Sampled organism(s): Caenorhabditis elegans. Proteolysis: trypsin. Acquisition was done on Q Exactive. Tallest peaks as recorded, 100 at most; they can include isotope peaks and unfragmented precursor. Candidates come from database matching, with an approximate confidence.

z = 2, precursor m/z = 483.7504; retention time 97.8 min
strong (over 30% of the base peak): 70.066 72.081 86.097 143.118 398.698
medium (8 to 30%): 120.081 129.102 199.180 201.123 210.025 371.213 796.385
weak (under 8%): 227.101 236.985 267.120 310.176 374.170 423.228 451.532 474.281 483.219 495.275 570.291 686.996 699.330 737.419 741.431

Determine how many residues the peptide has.
Length: 8 residues.

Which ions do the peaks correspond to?
  86.097 immonium L/I
  398.698 y6^2
  143.118 a2
  70.066 immonium P
  129.102 y1-H2O
  120.081 immonium F
  796.385 y6
  227.101 int(PE)
  699.330 y5
  374.170 int(PEF)
  570.291 y4
  423.228 y3

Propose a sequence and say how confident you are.
1. GLPEFFEK, probability 99%